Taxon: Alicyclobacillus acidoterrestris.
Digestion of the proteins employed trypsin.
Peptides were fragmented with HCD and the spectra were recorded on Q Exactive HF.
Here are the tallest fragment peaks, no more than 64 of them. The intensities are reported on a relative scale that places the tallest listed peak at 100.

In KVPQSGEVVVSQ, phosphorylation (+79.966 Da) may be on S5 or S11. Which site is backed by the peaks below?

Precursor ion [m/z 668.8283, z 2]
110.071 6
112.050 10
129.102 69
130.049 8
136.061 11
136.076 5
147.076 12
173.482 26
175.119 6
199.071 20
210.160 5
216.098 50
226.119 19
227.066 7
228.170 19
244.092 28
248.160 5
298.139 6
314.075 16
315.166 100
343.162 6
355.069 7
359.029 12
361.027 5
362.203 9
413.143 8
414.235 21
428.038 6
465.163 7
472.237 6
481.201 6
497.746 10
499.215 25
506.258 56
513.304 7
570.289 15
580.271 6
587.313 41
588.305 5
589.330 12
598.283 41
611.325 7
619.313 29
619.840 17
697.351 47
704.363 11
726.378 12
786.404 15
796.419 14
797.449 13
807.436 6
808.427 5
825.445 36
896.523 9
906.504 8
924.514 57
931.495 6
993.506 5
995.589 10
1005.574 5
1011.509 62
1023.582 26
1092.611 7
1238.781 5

Position of the modification: S11. Written out: KVPQSGEVVVS[Phospho]Q. ion(s): b8 at 825.445, b9 at 924.514 and b10 at 1023.582 | fits: S11 | does not fit: S5.

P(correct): 99%
Peak annotations:
y1 +Q: 147.076
y2 +S[Phospho]: 314.075
y3 +V: 413.143
b2 +KV: 228.170
b7: 726.378
b8 +V: 825.445
b9 +V: 924.514
b10 +V: 1023.582
y1-NH3: 130.049
y2-H3PO4: 216.098
y3-H3PO4: 315.166
y4-H3PO4: 414.235
y5-H3PO4: 513.304
y8-H3PO4: 786.404
y10-H3PO4: 1011.509
b2-H2O: 210.160
b8-H2O: 807.436
b8-NH3: 808.427
b9-H2O: 906.504
b10-H2O: 1005.574
b11-H3PO4: 1092.611
a8: 797.449
a9: 896.523
a10: 995.589
p-H3PO4 2+: 619.840
int. PQ: 226.119
int. PQSGE: 499.215
int. PQSGEV: 598.283